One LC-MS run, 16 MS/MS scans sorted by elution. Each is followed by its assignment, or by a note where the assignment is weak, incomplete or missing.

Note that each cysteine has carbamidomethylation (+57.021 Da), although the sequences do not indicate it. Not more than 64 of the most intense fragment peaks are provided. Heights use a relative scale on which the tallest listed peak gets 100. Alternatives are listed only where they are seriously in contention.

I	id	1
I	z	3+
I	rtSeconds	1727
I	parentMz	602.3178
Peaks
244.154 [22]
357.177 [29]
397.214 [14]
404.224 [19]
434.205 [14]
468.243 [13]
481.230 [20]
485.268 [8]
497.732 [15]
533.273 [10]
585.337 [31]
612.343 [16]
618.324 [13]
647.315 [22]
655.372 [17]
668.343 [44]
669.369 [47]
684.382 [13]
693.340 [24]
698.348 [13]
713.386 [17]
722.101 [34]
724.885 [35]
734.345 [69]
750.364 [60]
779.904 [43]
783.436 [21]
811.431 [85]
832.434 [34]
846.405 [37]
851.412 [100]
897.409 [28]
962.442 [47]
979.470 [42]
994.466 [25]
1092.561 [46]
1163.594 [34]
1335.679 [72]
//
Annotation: 693.340 [y6], 750.364 [y7], 851.412 [y8], 979.470 [y9], 1092.561 [y10], 1163.594 [y11], 1335.679 [y13], 668.343 [y13++], 724.885 [y14++], 357.177 [b3], 713.386 [b7], 962.442 [y9-NH3], 481.230 [y9-H2O++], 779.904 [y15-H2O++]
Candidate: VEQITAALQTGTS(+27.99)SDKK [0.35] or VEQITAALQTGTSS(+27.99)DKK [0.35] or VEQITAALQTGT(+27.99)SSDKK [0.20]
These differ only in where the modification sits.

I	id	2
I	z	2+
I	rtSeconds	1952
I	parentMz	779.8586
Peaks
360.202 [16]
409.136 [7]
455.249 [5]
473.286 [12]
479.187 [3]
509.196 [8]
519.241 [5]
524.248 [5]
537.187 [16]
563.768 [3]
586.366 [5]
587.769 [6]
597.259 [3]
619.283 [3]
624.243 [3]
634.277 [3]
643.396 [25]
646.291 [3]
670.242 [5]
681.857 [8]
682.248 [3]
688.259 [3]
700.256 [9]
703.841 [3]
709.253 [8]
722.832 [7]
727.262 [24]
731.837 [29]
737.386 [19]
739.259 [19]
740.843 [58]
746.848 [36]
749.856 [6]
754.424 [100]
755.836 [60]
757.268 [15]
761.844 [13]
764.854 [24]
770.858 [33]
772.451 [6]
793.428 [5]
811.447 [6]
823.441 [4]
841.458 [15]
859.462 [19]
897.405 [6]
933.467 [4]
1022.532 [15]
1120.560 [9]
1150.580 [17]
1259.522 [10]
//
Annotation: 360.202 [y3], 473.286 [y4], 586.366 [y5], 643.396 [y6], 772.451 [y7], 859.462 [y8], 1022.532 [y9], 1150.580 [y11], 409.136 [b4], 537.187 [b6], 700.256 [b7], 754.424 [y7-H2O], 841.458 [y8-H2O], 682.248 [b7-H2O], 509.196 [a6], 770.858 [prec-H2O++]
Candidate: SPAEGAYSEGLLNAR with an aluminium ion in place of three protons (+23.958 Da) (unlocalised) [0.90]

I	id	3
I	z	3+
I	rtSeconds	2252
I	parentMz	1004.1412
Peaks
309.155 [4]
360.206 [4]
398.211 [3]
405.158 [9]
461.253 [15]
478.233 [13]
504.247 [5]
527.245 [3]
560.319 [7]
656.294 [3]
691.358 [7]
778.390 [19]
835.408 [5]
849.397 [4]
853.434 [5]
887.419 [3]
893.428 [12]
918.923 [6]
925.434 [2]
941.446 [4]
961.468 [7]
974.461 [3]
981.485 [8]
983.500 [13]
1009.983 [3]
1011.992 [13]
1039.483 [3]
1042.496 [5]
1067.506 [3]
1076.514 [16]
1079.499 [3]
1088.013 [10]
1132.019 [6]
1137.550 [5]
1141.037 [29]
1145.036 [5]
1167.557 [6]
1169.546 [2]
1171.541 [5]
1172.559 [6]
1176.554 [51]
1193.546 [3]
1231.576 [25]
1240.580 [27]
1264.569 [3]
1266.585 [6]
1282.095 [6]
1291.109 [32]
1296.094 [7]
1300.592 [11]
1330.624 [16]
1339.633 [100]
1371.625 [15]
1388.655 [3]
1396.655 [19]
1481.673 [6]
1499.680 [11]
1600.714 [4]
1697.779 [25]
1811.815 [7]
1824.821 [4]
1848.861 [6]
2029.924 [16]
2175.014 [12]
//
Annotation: 983.500 [y8], 961.468 [y16++], 1011.992 [y17++], 1076.514 [y18++], 1141.037 [y19++], 1176.554 [y20++], 1240.580 [y21++], 1291.109 [y22++], 1339.633 [y23++], 893.428 [y23+++], 1396.655 [y24++], 1067.506 [y18-H2O++], 1167.557 [y20-H2O++], 1231.576 [y21-H2O++], 1282.095 [y22-H2O++], 1330.624 [y23-H2O++], 527.245 [internal PTQAE], 656.294 [internal PTQAEE]
Candidate: AFNPTQAEETYSM(+15.99)VTANRFWSQIFGV [0.80] or AFNPTQAEETYSMVTANRFW(+15.99)SQIFGV [0.05]
These differ only in where the modification sits.

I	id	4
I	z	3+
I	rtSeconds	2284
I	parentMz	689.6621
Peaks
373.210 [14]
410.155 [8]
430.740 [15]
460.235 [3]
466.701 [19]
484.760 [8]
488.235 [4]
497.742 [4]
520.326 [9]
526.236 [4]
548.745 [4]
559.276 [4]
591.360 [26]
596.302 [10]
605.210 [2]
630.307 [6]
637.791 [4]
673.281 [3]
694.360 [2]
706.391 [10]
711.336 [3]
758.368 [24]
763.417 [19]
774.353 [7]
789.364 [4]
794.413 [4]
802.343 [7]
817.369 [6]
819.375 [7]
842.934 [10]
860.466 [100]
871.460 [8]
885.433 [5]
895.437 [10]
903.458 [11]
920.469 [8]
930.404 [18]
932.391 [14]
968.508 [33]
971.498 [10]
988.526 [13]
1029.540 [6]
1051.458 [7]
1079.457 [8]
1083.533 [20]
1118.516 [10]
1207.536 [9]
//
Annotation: 520.326 [y4], 591.360 [y5], 706.391 [y6], 763.417 [y7], 860.466 [y8], 430.740 [y8++], 988.526 [y9], 637.791 [y11++], 932.391 [b8], 466.701 [b8++], 1079.457 [b9], 1207.536 [b10], 373.210 [y7-H2O++], 971.498 [y9-NH3], 895.437 [y16-H2O++]
Candidate: VCPSHVLDFQPGDAFVVR plus an aluminium ion in place of three protons (+23.958 Da), site not determined [0.40]

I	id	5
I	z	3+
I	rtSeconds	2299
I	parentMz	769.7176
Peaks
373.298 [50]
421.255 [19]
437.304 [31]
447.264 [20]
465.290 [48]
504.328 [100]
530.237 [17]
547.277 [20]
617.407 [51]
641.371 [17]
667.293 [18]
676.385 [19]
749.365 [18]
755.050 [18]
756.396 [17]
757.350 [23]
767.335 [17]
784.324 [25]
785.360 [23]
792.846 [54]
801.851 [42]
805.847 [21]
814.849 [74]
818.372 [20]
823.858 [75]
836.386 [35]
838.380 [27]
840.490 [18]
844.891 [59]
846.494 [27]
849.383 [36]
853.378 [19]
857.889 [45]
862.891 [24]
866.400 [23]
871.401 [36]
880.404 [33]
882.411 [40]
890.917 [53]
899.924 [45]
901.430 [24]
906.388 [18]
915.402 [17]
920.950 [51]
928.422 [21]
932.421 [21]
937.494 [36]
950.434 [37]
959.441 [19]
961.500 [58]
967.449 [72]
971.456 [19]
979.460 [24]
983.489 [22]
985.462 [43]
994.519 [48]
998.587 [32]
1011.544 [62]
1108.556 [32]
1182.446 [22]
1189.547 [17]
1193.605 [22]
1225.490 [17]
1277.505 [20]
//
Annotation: 504.328 [y4], 617.407 [y5], 756.396 [y6], 985.462 [y8], 465.290 [b4], 676.385 [b6], 937.494 [b8], 994.519 [b9], 1108.556 [b10], 967.449 [y8-H2O], 447.264 [b4-H2O], 959.441 [b17-NH3++], 530.237 [internal PNFNG]
Candidate: IITHPNFNGNTLDNDIMLIK with an aluminium ion in place of three protons (+23.958 Da) (unlocalised) [0.40]

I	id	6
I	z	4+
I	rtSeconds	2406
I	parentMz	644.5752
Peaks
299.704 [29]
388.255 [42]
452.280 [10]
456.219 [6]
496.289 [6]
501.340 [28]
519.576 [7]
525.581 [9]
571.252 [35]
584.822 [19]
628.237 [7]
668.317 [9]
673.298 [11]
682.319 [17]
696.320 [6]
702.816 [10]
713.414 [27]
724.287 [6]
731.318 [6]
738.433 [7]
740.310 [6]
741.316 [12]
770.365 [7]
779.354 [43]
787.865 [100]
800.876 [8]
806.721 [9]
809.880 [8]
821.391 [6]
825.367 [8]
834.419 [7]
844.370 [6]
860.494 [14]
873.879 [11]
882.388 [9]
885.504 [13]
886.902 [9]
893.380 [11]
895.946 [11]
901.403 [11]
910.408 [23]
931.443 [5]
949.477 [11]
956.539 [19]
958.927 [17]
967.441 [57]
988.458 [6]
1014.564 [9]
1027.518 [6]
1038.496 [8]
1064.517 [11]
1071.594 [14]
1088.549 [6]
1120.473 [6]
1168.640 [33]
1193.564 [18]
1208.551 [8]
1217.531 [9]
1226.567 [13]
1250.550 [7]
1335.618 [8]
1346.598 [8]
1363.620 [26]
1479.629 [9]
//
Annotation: 388.255 [y4], 501.340 [y5], 299.704 [y6++], 713.414 [y7], 860.494 [y8], 1014.564 [y10], 1071.594 [y11], 1168.640 [y12], 584.822 [y12++], 821.391 [y23+++], 809.880 [b15++], 800.876 [b15-H2O++], 571.252 [internal PGGPFD]
Candidate: ITNGLDFEDKLHPGGPFDPLGLAK plus an aluminium ion in place of three protons (+23.958 Da), site not determined [0.40]

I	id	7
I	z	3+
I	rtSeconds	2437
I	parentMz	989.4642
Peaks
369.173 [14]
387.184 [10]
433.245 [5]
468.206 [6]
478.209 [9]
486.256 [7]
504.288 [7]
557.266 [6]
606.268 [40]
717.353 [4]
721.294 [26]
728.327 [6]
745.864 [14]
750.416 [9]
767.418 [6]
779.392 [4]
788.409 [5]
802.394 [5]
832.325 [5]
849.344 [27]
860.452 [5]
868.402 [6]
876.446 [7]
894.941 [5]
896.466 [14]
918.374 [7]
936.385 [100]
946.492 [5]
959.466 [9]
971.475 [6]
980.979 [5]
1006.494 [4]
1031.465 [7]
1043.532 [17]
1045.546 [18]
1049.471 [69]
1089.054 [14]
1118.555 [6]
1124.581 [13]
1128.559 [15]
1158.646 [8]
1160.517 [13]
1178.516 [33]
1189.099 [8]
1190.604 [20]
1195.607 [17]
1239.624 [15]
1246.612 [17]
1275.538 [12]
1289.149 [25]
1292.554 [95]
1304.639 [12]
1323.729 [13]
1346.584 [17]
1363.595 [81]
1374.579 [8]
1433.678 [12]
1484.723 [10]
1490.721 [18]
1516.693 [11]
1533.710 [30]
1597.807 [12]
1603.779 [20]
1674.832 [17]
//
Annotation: 478.209 [y3], 606.268 [y5], 721.294 [y6], 849.344 [y7], 936.385 [y8], 1049.471 [y9], 1178.516 [y10], 1292.554 [y11], 1363.595 [y12], 1533.710 [y14], 767.418 [b6], 896.466 [b7], 1043.532 [b8], 1190.604 [b9], 1304.639 [b10], 1433.678 [b11], 717.353 [b11++], 1490.721 [b12], 745.864 [b12++], 1603.779 [b13], 802.394 [b13++], 1674.832 [b14], 894.941 [b15++], 959.466 [b16++], 832.325 [y7-NH3], 918.374 [y8-H2O], 1031.465 [y9-H2O], 1160.517 [y10-H2O], 1275.538 [y11-NH3], 1346.584 [y12-NH3], 1516.693 [y14-NH3]
Candidate: WQNKPIEFFNEGLANELSQDGACE(+14.02)R [0.85] or WQNKPIEFFNEGLANELSQDGACER(+14.02) [0.05]
These differ only in where the modification sits.
Mass error: +1.4 ppm | Share of listed intensity explained: 71% | Residues whose order the peaks leave open: W1-I6, G21-A22, C23-R25

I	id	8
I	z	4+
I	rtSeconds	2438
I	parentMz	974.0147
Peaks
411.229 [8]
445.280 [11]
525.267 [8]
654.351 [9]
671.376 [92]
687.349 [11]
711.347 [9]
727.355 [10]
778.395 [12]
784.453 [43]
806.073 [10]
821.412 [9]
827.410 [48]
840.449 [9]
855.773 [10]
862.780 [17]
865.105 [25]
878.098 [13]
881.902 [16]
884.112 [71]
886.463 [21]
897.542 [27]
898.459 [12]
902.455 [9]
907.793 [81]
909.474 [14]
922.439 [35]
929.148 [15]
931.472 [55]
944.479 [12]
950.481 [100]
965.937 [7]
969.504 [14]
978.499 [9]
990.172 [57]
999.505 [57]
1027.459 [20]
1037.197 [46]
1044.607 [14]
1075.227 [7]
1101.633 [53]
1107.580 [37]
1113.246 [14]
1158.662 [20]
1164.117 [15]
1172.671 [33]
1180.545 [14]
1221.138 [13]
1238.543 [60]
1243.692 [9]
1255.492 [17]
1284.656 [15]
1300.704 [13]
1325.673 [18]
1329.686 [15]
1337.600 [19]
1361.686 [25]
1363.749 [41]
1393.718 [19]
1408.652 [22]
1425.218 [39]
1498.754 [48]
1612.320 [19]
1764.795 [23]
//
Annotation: 445.280 [y4], 671.376 [y6], 784.453 [y7], 897.542 [y8], 1044.607 [y9], 1101.633 [y10], 1172.671 [y11], 1243.692 [y12], 1300.704 [y13], 1107.580 [y20++], 1164.117 [y21++], 687.349 [b6], 978.499 [b8], 727.355 [b12++], 840.449 [b14++], 944.479 [b16++], 778.395 [b19+++], 827.410 [b20+++], 865.105 [b21+++], 1325.673 [b22++], 884.112 [b22+++], 907.793 [b23+++], 931.472 [b24+++], 1425.218 [b25++], 950.481 [b25+++], 1498.754 [b26++], 999.505 [b26+++], 1037.197 [b27+++], 654.351 [y6-NH3], 969.504 [prec-H2O++++], 525.267 [internal PEALN]
Candidate: KPENFAKYQAFELIHARW(+31.99)AM(+15.99)LGAAGFIIPEALNK [0.75] or KPENFAKYQAFELIH(+15.99)ARW(+31.99)AMLGAAGFIIPEALNK [0.05]
These differ only in where the modification sits.

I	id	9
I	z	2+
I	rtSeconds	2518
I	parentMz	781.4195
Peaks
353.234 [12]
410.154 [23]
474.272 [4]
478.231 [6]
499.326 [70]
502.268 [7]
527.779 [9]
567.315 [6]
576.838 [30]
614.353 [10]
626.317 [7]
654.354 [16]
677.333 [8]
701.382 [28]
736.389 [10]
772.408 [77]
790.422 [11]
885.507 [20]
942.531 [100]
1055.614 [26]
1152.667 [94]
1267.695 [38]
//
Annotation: 499.326 [y4], 614.353 [y5], 701.382 [y6], 885.507 [y8], 942.531 [y9], 1055.614 [y10], 1152.667 [y11], 576.838 [y11++], 1267.695 [y12], 677.333 [b6], 790.422 [b7]
Candidate: FFDPLGLASDPVK(+27.99)K [0.85]
Mass error: +3.6 ppm | Share of listed intensity explained: 71% | Residues whose order the peaks leave open: P11-K14

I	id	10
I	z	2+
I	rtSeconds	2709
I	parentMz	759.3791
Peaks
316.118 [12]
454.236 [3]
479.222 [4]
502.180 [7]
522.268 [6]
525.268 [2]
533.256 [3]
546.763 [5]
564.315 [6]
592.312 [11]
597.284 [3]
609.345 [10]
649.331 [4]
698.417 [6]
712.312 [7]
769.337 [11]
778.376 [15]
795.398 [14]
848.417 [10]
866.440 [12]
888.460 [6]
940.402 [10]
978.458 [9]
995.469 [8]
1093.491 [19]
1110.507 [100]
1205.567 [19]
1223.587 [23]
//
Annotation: 609.345 [b7], 795.398 [b9], 866.440 [b10], 995.469 [b11], 1110.507 [b12], 1223.587 [b13], 479.222 [b6-NH3], 592.312 [b7-NH3], 649.331 [b8-NH3], 778.376 [b9-NH3], 848.417 [b10-H2O], 978.458 [b11-NH3], 1093.491 [b12-NH3], 1205.567 [b13-H2O], 597.284 [internal PLGEAE]
Candidate: VAGNGPLGEAEDLLY [0.85]
Mass error: +1.8 ppm | Share of listed intensity explained: 76% | Residues whose order the peaks leave open: V1-L7, G8-E9, L14-Y15

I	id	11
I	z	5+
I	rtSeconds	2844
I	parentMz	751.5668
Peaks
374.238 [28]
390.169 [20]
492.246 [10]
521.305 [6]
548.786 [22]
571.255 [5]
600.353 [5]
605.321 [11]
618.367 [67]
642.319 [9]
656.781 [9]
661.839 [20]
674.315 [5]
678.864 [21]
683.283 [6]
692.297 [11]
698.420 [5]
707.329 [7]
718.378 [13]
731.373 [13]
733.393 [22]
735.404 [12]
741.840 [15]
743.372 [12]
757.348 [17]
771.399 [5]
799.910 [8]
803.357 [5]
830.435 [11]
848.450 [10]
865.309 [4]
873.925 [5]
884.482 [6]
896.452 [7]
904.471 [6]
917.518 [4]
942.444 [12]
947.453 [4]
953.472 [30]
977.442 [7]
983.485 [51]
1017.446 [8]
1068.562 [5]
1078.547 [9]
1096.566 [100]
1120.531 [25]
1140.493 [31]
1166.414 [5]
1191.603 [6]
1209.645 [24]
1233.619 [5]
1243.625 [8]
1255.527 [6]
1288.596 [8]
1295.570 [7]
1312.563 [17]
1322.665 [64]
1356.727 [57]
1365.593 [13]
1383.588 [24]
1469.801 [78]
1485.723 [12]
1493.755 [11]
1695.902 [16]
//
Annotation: 521.305 [y5], 618.367 [y6], 733.393 [y7], 896.452 [y8], 953.472 [y9], 1255.527 [y11], 1312.563 [y12], 656.781 [y12++], 1383.588 [y13], 692.297 [y13++], 741.840 [y14++], 374.238 [b3], 1356.727 [b12], 678.864 [b12++], 1469.801 [b13], 735.404 [b13++], 1695.902 [b15], 848.450 [b15++], 1365.593 [y13-H2O], 683.283 [y13-H2O++], 1209.645 [b11-H2O], 390.169 [internal PEY], 674.315 [internal PEYLNG]
Candidate: IFLPDGLLDRSEIPEYLNGEVAGDYGYDPFGLGK with an aluminium ion in place of three protons (+23.958 Da) (unlocalised) [0.40]

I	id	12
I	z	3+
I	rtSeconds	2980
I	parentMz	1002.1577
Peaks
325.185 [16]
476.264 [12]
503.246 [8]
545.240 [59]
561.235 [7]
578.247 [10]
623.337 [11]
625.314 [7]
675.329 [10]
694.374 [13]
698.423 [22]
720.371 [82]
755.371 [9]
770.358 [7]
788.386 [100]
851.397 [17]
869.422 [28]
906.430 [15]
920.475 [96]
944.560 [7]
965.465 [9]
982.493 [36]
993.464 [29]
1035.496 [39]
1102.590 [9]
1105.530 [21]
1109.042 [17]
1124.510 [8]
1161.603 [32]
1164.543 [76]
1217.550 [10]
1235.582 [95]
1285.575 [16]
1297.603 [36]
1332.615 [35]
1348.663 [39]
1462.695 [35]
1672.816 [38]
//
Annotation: 476.264 [y4], 623.337 [y5], 694.374 [y6], 920.475 [y8], 1035.496 [y9], 1164.543 [y10], 1235.582 [y11], 1348.663 [y12], 1462.695 [y13], 1672.816 [y15], 1109.042 [y21++], 625.314 [b6], 788.386 [b7], 1332.615 [b13], 1217.550 [y11-H2O], 770.358 [b7-H2O], 325.185 [internal PLN]
Candidate: EGLDPLYPGGAFDPLNLAEDPEAFSELK [0.90]
Mass error: +4.1 ppm | Share of listed intensity explained: 58% | Residues whose order the peaks leave open: E1-L6, P8-D13, P14-L15, P21-E22, S25-K28

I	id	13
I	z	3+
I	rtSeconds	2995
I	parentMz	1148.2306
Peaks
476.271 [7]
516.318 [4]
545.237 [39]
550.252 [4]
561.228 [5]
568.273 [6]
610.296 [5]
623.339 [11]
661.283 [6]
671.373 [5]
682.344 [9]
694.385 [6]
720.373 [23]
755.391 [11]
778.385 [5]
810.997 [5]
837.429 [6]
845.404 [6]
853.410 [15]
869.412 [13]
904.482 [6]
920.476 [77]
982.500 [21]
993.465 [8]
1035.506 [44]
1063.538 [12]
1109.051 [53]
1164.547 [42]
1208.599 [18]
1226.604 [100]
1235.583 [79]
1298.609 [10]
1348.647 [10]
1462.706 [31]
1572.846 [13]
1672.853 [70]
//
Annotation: 476.271 [y4], 623.339 [y5], 694.385 [y6], 920.476 [y8], 1035.506 [y9], 1164.547 [y10], 1235.583 [y11], 1348.647 [y12], 1462.706 [y13], 1672.853 [y15], 1109.051 [y21++], 568.273 [b7], 853.410 [b10], 1063.538 [b12], 1226.604 [b13], 550.252 [b7-H2O], 720.373 [b9-H2O], 1208.599 [b13-H2O], 545.237 [internal PGGAFD], 661.283 [internal PEAFSE]
Candidate: GGGPLGEGLDPLYPGGAFDPLNLAEDPEAFSELK [0.90]
Mass error: +2.4 ppm | Share of listed intensity explained: 83% | Residues whose order the peaks leave open: G1-E7, G8-D10, P11-L12, P14-D19, P20-L21, P27-E28, S31-K34

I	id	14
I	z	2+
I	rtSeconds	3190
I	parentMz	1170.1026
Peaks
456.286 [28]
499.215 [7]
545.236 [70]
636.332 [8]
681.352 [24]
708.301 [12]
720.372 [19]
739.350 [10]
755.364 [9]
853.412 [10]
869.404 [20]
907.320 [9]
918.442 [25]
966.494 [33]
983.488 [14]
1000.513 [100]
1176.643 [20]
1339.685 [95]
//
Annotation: 456.286 [y4], 1000.513 [y10], 681.352 [b8], 966.494 [b11], 1176.643 [b13], 1339.685 [b14], 983.488 [y10-NH3], 720.372 [b9-H2O], 545.236 [internal PGGAFD]
Candidate: IGGGPLGEGLDPLYPGGAFDPLNL [0.60]

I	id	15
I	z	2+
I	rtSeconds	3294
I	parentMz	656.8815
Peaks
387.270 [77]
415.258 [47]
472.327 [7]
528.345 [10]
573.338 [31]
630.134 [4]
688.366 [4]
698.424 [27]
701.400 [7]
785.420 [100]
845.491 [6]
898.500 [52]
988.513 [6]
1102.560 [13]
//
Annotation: 415.258 [y4], 528.345 [y5], 785.420 [b7], 898.500 [b8]
Candidate: LPDMKSLIPVVT [0.60]

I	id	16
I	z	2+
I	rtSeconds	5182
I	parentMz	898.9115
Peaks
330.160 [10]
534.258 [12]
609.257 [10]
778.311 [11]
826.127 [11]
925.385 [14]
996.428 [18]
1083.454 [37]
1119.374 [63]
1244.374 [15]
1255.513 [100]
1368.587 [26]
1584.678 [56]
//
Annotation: 778.311 [y6], 925.385 [y7], 996.428 [y8], 1083.454 [y9], 1255.513 [y11], 1368.587 [y12], 1584.678 [y14]
Candidate: VISELGDSAFE(+14.02)DQCGR [0.25] or VISELGDSAFED(+14.02)QCGR [0.15]
These differ only in where the modification sits.

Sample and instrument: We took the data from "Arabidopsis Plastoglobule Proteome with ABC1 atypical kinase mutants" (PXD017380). The specimen is from Arabidopsis thaliana. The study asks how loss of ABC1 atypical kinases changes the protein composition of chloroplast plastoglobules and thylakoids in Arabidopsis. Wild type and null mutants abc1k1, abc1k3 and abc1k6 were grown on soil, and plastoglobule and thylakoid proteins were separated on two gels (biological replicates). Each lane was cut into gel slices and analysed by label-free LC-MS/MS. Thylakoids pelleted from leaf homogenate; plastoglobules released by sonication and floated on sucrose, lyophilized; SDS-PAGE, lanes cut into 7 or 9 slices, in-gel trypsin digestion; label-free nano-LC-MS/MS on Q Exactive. Conditions of this sample: strain: Col-0; time: 2.5 weeks growth; medium: soil, 16 hour photoperiod. Proteins were proteolysed with trypsin. Source instrument: Q Exactive.